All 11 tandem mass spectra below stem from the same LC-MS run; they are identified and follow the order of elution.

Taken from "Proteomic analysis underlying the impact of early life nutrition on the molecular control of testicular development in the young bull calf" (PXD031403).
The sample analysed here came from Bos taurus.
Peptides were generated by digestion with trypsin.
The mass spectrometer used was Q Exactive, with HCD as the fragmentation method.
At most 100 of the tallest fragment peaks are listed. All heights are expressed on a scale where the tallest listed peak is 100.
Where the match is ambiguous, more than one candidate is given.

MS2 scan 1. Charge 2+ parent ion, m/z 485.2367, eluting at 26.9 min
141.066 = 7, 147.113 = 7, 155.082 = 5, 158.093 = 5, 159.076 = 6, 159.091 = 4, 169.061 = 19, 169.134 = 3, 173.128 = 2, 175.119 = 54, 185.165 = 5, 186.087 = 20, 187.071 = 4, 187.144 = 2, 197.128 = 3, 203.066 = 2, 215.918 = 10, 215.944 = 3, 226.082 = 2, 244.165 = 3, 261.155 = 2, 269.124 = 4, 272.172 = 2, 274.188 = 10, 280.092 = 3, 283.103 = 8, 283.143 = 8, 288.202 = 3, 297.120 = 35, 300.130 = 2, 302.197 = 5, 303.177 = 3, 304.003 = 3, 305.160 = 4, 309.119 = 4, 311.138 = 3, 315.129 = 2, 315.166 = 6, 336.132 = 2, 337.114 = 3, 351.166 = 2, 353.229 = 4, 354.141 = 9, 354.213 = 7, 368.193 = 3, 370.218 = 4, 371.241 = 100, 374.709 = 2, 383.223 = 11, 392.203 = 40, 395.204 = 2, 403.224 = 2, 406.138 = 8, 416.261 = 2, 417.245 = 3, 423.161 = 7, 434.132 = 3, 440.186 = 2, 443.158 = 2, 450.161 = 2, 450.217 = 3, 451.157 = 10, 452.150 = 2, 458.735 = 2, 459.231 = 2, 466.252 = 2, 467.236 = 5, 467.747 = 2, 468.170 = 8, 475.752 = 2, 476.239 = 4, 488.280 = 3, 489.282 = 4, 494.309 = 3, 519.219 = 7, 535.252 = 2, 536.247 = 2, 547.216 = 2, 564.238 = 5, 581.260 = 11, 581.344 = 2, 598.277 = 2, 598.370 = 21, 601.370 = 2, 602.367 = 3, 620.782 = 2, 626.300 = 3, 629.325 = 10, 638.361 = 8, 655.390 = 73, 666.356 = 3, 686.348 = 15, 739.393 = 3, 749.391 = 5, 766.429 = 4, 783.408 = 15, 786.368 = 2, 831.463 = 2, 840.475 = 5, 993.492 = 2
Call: GEPGPDEIR, 99%
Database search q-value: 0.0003
Protein: Taxilin alpha (TXLNA, E1BGS4)
Residues: 142-150
Stretches of unproven order: G1-E2, P5-D6
What each peak is:
y1	175.119
y7++	392.203
b2-H2O	169.061
y6	686.348
y5	629.325
y5++	315.166
a2	159.076
y1-NH3	158.093
b2	187.071
y2	288.202
y3	417.245
Probably co-isolated: EGQGNLPVR/2 at m/z 485.26, with y2 274.188, b3 315.129, y3 371.241, y5 598.370, y6 655.390

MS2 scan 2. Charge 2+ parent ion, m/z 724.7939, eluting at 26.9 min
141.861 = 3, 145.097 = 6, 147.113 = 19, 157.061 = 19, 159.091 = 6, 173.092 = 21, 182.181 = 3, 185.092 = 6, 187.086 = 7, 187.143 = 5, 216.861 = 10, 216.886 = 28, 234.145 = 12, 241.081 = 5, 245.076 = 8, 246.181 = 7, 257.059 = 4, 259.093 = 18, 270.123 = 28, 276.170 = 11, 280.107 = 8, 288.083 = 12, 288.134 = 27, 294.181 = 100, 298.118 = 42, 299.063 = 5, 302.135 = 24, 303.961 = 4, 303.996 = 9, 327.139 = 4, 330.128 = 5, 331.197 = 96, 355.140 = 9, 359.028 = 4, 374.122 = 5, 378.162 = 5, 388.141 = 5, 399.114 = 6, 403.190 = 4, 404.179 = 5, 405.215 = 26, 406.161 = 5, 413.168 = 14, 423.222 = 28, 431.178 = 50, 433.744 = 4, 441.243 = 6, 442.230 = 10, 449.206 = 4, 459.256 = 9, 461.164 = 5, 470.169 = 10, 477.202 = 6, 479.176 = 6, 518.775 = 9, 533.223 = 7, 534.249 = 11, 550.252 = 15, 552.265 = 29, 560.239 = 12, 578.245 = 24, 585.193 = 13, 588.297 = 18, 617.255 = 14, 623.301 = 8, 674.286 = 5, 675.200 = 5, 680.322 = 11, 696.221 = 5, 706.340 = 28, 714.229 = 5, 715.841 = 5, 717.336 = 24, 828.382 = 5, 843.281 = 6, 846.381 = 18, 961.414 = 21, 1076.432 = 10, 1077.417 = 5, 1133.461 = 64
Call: EWGDDEEEQPSK, 99%
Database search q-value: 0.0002
Protein: Spliceosome associated factor 3, U4/U6 recycling protein (SART3, A0ABI0NTJ2)
Residues: 632-643
Stretches of unproven order: E1-W2
What each peak is:
y3	331.197
y10	1133.461
b2-H2O	298.118
a2	288.134
y6	717.336
y8	961.414
y1	147.113
y7	846.381
y5	588.297
b5-H2O	585.193
y2	234.145
int(GDD)	288.083
y4-NH3	442.230
b4-H2O	470.169
y9	1076.432
y4	459.256
b3-H2O	355.140
y4-H2O	441.243
b7-H2O	843.281
immonium W	159.091
y7-H2O	828.382
int(DEE)	374.122
b6-H2O	714.229

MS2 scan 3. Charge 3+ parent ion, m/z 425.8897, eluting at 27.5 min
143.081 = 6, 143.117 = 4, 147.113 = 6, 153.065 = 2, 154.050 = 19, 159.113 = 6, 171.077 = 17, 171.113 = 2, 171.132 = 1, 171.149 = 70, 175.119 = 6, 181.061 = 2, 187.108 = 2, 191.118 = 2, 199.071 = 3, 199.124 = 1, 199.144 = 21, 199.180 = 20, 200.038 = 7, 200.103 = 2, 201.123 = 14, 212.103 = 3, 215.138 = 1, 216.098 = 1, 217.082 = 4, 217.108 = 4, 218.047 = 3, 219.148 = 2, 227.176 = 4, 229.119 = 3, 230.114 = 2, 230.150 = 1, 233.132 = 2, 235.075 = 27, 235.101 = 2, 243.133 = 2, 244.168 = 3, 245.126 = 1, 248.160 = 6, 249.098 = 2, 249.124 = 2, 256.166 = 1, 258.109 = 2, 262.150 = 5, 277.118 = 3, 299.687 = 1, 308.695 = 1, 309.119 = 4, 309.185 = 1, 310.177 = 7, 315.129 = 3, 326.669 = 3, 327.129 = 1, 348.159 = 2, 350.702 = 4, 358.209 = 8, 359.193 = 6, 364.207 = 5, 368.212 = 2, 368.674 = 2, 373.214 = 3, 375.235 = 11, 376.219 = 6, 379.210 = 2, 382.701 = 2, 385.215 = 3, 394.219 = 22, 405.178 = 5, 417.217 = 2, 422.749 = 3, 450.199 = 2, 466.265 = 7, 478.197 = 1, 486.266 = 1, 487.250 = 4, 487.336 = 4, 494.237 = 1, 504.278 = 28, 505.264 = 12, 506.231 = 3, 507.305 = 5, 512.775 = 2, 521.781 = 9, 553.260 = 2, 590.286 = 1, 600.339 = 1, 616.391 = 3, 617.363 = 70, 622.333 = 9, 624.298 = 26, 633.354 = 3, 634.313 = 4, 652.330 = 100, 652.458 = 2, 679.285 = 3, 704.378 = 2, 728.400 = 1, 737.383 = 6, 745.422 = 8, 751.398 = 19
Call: ESQSVEEALRK, 90%
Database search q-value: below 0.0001
Protein: GMP synthase [glutamine-hydrolyzing] (GMPS, A0A3Q1LUN6)
Residues: 300-310
Stretches of unproven order: E1-S2, A8-R10
What each peak is:
y9-NH3++	521.781
y6	745.422
y8++	466.265
y1	147.113
y6-H2O++	364.207
y4	487.336
b2	217.082
y7++	422.749
y6++	373.214
b2-H2O	199.071
y5-H2O++	299.687
y5++	308.695
y6-NH3	728.400
b3-H2O	327.129

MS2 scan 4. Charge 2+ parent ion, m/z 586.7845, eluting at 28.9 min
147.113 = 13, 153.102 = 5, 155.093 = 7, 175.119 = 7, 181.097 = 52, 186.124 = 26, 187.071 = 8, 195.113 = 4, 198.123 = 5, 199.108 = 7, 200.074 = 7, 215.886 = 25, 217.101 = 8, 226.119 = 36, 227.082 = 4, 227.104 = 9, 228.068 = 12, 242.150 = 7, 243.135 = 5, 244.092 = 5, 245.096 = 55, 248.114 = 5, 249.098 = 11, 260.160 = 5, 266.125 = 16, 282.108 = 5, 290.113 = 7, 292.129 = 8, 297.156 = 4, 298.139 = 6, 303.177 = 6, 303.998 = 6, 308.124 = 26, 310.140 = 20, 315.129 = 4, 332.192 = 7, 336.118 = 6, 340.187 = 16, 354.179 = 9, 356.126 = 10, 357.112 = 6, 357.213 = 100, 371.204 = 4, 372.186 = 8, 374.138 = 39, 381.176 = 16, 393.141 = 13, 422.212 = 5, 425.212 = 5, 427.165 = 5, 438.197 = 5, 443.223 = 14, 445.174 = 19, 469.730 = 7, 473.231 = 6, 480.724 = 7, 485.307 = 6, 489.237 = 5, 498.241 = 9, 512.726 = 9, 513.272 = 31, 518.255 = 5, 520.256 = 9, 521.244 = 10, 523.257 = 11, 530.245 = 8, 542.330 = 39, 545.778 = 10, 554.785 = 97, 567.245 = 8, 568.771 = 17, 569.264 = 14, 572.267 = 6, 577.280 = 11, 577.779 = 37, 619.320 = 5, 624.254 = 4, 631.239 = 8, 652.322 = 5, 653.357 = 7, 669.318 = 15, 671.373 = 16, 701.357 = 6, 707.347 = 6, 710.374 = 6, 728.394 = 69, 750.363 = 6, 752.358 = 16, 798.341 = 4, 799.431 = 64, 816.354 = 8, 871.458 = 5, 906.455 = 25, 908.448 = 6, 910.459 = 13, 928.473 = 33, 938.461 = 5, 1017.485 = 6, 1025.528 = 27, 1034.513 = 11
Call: M(+15.99)PEAGEGKPQI, 99%
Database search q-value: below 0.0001
Protein: GAGE domain-containing protein (LOC100848555, A0A3Q1MN52)
Residues: 100-110
Stretches of unproven order: Q10-I11
What each peak is:
y3	357.213
parent-CH4SO++	554.785
y7	728.394
y8	799.431
b2	245.096
b2-CH4SO	181.097
b3	374.138
y5	542.330
parent-H2O++	577.779
int(PQ)	226.119
y9	928.473
y10++	513.272
y10	1025.528
int(GK)	186.124
b3-CH4SO	310.140
b4	445.174
b8-CH4SO	752.358
y3-NH3	340.187
b4-CH4SO	381.176
y6	671.373
y9-H2O	910.459
b3-H2O	356.126
int(PE)	227.104
b10-NH3++	512.726
a2	217.101
b6-CH4SO	567.245
b8	816.354
int(GE)	187.071
b6	631.239
int(GEGK)	372.186
y6-H2O	653.357
y2-H2O	242.150
int(PE-CO)	199.108
y4	485.307
int(PEA)	298.139
int(GEG)	244.092
b5-CH4SO	438.197
b4-H2O	427.165
y2	260.160
y2-NH3	243.135
int(PQ-CO)	198.123
int(AGEG)	315.129
b8-H2O	798.341
b2-H2O	227.082

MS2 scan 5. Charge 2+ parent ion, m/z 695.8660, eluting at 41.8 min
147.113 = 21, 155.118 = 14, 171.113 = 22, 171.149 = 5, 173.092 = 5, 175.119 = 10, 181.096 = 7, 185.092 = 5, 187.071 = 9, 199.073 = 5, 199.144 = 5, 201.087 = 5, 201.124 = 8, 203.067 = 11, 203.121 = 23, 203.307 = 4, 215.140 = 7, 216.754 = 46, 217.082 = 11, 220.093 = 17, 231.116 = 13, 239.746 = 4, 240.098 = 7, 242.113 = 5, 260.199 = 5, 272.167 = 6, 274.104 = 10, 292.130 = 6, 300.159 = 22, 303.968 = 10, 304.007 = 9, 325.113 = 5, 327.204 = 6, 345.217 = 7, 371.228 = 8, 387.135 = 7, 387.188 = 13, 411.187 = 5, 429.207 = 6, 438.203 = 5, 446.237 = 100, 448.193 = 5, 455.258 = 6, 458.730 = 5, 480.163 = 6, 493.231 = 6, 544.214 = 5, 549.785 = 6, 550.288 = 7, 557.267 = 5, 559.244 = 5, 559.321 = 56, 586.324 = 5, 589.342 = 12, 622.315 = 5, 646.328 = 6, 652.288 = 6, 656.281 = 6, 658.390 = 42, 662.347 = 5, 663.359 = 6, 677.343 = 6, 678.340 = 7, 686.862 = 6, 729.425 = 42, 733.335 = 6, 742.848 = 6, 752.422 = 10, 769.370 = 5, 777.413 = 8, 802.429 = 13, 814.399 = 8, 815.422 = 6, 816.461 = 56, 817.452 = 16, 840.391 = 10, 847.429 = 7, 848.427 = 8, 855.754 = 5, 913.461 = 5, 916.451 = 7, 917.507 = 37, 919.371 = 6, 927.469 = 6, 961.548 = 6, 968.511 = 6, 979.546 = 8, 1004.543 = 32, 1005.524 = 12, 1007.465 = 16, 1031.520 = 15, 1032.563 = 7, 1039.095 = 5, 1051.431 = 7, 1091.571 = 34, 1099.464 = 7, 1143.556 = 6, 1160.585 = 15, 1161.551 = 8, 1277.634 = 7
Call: LGESSTSAVLPSSR, 99%
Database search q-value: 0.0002
Protein: Pleckstrin homology domain-containing family A member 2 (PLEKHA2, Q3ZBA3)
Residues: 383-396
Stretches of unproven order: P11-S13
What each peak is:
y4	446.237
y5	559.321
y8	816.461
y7	729.425
y6	658.390
y9	917.507
y11	1091.571
y10	1004.543
b2	171.113
b3	300.159
b4	387.188
int(ES)	217.082
int(GES)	274.104
y1	175.119
int(GE)	187.071
b9-H2O	814.399
int(SAVL)	371.228
y13	1277.634
parent-H2O++	686.862
y4-NH3	429.207
b8	733.335
int(PS)	185.092
int(ES-H2O)	199.073

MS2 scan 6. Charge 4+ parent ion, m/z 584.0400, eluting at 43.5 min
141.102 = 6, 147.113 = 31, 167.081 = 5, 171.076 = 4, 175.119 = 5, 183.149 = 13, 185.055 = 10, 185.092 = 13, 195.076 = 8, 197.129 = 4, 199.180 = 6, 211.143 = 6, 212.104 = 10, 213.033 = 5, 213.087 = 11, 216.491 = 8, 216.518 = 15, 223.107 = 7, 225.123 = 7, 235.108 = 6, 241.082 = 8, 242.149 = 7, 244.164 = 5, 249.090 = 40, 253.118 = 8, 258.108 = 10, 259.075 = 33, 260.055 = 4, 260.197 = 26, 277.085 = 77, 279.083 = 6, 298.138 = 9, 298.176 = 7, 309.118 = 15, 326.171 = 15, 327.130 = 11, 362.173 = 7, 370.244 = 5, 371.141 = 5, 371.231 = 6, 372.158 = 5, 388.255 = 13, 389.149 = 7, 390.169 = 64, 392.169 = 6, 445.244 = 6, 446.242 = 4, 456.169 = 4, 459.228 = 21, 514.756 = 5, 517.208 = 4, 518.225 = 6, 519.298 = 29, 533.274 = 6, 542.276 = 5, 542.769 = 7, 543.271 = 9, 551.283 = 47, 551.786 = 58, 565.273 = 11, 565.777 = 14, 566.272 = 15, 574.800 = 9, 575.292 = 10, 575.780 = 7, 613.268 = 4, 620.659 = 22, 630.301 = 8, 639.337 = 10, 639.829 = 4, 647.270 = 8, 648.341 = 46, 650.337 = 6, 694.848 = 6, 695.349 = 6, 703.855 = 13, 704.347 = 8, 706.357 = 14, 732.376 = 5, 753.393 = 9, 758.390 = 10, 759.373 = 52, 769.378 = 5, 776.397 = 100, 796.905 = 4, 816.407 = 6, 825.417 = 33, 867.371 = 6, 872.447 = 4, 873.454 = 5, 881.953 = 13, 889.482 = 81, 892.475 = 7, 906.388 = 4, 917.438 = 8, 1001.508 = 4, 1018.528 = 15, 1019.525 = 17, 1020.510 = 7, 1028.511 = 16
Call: ESQEPLGSVEGNHETLRPPEK, 90%
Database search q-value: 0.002
Protein: Nestin (NES, A0AAA9SDR8)
Residues: 1034-1054
Stretches of unproven order: E1-S2, Q3-E4, G11-E20
What each peak is:
y15++	825.417
y1	147.113
y17+++	620.659
y19+++	706.357
y12++	703.855
y16++	881.953
b3-H2O	327.130
y11++	639.337
y13++	753.393
y15-H2O++	816.407
y12-NH3++	695.349
y12-H2O++	694.848
y16-NH3++	873.454
y14++	796.905
b4-H2O	456.169
Probably co-isolated: M(+15.99)ELQEMQLK/2 at m/z 583.28, with y2 260.197, b2 277.085, y3 388.255, b3 390.169, b4 518.225, y4 519.298, b5 647.270, y5 648.341, y6 776.397, y7 889.482, y8 1018.528

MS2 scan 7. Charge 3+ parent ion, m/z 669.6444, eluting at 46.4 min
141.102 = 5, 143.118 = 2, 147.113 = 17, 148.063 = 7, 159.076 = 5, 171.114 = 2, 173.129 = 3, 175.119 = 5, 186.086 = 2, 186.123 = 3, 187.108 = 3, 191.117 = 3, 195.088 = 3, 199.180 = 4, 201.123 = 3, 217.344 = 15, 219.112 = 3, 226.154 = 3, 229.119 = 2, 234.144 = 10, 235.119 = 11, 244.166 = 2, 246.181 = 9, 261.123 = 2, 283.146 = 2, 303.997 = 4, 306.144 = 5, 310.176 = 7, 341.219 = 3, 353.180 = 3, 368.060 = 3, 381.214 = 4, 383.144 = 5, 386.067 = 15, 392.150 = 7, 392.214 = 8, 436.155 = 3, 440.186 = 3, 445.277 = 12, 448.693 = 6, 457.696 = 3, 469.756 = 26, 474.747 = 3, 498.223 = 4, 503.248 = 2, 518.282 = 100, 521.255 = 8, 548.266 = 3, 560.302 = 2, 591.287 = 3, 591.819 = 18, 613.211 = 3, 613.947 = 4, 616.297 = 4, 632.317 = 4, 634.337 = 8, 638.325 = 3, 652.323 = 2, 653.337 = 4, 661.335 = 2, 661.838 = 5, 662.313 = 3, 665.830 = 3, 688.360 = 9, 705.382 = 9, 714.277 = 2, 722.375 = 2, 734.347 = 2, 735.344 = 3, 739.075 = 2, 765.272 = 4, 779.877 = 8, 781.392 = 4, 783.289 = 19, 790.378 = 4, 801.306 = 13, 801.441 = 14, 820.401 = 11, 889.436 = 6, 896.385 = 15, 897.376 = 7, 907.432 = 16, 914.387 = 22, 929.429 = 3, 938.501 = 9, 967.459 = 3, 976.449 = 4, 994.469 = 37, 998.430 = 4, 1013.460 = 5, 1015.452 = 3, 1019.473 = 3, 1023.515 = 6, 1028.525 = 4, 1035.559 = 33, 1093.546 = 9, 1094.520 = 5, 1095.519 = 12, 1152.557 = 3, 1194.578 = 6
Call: GHSSEDTSLVSSDALESASK, 99%
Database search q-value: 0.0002
Protein: HBS1-like protein (HBS1L, Q2KHZ2)
Residues: 197-216
Stretches of unproven order: G1-H2, S3-D6, S17-A18
What each peak is:
y10	994.469
b9	914.387
b8-H2O	783.289
y1	147.113
y9	907.432
b9-H2O	896.385
b8	801.306
y8	820.401
y2	234.144
y11	1093.546
y7-NH3	688.360
y7	705.382
y4	392.214
y6	634.337
y5	521.255
b8-H2O++	392.150
y9-H2O	889.436
b9-H2O++	448.693
b10	1013.460
b10-H2O++	498.223
y10-H2O	976.449
b2	195.088
b6	613.211
y13-H2O++	638.325
b9++	457.696
y5-H2O	503.248
b7	714.277

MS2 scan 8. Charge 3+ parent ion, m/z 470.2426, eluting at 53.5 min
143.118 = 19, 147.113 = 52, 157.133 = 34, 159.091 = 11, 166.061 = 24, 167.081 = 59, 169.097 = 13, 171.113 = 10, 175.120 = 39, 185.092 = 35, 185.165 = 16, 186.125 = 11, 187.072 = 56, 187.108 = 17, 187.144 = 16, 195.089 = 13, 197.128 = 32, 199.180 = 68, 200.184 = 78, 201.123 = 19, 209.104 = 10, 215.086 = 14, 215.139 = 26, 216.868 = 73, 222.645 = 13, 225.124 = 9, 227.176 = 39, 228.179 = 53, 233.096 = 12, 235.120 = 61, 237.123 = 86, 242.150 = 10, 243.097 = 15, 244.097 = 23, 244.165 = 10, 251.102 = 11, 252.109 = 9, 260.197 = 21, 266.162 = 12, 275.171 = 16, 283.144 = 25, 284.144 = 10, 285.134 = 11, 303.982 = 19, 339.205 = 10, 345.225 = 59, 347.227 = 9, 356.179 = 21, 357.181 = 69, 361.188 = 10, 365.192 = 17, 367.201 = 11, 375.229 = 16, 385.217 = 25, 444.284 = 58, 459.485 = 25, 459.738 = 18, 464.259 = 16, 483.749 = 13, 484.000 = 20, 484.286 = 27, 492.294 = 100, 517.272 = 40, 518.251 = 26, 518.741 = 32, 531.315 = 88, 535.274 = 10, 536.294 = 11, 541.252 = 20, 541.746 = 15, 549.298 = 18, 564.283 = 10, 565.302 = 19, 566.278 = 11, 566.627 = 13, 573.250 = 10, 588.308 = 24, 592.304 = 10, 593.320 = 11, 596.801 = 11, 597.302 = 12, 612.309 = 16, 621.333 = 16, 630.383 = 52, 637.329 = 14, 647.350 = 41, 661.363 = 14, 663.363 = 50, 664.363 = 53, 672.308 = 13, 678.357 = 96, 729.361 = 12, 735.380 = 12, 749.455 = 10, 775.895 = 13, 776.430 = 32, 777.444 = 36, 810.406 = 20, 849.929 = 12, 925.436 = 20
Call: ELLQDYYVTHK, 90%
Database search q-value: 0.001
Protein: Zinc fingers and homeoboxes 3 (ZHX3, A0ABI0NPU6)
Residues: 836-846
Stretches of unproven order: E1-Q4, T9-H10
What each peak is:
y1	147.113
y5	647.350
y8-NH3++	518.741
b4	484.286
a2	215.139
y8-H2O++	518.251
y3	385.217
b7	925.436
y6	810.406
y2-H2O	266.162
b2-H2O	225.124

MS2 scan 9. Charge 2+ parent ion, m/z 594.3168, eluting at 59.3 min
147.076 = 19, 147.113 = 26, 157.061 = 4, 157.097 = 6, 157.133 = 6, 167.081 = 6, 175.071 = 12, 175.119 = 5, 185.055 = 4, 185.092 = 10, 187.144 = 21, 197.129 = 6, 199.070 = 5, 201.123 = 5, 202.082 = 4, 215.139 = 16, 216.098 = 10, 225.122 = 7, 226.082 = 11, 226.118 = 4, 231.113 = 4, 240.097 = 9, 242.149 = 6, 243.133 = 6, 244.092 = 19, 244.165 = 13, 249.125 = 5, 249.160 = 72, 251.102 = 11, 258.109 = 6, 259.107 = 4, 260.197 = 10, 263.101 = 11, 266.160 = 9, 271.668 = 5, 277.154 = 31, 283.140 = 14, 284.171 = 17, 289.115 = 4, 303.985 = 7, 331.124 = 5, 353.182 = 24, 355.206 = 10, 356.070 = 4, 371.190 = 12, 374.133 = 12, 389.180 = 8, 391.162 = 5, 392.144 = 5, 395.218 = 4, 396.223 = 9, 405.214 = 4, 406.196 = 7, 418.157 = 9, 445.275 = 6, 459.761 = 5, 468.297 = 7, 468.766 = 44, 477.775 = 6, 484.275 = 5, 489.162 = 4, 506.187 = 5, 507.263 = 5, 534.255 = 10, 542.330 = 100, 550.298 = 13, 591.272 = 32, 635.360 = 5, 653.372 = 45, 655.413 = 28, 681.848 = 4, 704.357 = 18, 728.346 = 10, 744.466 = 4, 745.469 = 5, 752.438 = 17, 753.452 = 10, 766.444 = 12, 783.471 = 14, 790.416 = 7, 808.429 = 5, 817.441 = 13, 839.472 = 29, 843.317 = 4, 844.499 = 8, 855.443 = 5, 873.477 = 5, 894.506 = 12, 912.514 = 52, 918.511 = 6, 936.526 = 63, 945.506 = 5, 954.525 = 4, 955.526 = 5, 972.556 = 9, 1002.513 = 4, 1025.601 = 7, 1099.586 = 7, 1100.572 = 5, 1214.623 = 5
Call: ELQLLGEETR, 90%
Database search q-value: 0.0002
Protein: Synemin (SYNM, E1BIS6)
Residues: 171-180
Stretches of unproven order: E1-L2, E8-T9
What each peak is:
y5	591.272
b3-H2O	353.182
y6	704.357
a2	215.139
y7	817.441
b3	371.190
y4	534.255
b2-H2O	225.122
b2	243.133
b4	484.275
y1	175.119
y8	945.506
y3	405.214
Probably co-isolated: SSNEFDYPSVGQLAHK/3 at m/z 593.62, with y1 147.113, b2 175.071, y2 284.171, b3 289.115, y3 355.206, b4 418.157, y6 653.372, y7 752.438, y8 839.472, b7 843.317, y9 936.526, y10 1099.586, y11 1214.623

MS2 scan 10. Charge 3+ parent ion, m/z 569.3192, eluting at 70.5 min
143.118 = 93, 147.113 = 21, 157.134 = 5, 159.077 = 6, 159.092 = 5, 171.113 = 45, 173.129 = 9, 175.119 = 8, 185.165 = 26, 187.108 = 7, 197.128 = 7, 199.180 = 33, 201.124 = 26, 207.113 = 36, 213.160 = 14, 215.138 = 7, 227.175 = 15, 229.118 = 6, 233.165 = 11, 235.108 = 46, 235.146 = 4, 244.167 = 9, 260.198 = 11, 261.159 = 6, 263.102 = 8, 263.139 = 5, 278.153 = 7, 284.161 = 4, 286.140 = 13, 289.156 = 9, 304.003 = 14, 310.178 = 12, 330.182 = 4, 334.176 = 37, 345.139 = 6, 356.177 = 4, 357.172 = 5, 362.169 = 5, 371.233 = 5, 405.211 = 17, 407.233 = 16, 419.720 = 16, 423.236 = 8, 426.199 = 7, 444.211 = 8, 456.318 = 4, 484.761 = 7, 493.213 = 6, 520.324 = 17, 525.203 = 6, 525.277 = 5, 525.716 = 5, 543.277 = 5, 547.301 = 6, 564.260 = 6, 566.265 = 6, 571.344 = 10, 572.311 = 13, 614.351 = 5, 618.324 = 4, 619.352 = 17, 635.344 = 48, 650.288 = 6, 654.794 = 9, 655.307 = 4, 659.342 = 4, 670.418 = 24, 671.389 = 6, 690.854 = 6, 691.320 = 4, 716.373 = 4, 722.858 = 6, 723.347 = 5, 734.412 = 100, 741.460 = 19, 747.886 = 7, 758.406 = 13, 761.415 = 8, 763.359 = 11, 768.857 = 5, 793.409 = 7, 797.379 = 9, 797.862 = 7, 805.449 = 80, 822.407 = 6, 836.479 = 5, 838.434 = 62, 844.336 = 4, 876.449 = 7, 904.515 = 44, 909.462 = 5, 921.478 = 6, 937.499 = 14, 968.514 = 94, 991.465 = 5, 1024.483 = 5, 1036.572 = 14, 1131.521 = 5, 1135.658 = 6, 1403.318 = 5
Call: ILGTADVVVPGHGAPFR, 90%
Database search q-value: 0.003
Protein: Metallo-beta-lactamase domain-containing protein 1 (MBLAC1, Q2HJB0)
Residues: 222-238
Stretches of unproven order: G3-V7, P10-H12, G13-F16
What each peak is:
y8	838.434
b14-H2O++	635.344
a2	199.180
y8++	419.720
b2	227.175
y10	1036.572
y9	937.499
y1	175.119
y5	547.301
Probably co-isolated: AVYAVDLM(+15.99)LK/2 at m/z 569.81, with y1 147.113, b2 171.113, y2 260.198, b3 334.176, b4 405.211, y3 407.233, y6 734.412, y7 805.449, y8 968.514

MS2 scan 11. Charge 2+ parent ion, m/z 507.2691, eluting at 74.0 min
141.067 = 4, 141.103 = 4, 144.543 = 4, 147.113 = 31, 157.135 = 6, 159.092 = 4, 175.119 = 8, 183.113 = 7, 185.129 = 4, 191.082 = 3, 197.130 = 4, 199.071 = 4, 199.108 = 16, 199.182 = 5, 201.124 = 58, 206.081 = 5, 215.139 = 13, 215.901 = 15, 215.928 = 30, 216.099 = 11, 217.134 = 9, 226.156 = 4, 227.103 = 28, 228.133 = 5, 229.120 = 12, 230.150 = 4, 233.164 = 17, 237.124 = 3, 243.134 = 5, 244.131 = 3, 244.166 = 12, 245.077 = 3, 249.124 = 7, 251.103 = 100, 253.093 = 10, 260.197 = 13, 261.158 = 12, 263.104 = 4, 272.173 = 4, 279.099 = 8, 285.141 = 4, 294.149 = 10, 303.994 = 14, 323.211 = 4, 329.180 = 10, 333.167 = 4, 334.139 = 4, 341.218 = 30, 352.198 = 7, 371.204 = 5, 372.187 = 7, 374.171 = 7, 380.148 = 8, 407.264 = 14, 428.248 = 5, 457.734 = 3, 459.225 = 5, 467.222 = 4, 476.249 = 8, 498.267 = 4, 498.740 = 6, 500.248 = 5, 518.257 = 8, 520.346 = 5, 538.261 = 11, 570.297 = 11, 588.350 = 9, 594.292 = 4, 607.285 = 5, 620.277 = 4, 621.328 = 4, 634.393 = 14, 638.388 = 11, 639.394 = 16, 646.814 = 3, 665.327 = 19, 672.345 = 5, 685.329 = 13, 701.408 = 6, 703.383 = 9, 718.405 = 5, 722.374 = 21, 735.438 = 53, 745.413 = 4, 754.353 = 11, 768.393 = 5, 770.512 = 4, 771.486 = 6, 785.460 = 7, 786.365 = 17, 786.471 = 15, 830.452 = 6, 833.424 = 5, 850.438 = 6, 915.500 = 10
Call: DYTNIFLK, 99%
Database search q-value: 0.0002
Protein: Coagulation factor IX (F9, P00741)
Residues: 341-348
Stretches of unproven order: D1-Y2
What each peak is:
a2	251.103
y6	735.438
y1	147.113
y3	407.264
y5	634.393
y2	260.197
b6	754.353
int(TNI)	329.180
b3	380.148
int(TNIF)	476.249
b2	279.099
y4	520.346
y6-NH3	718.405
parent-H2O++	498.267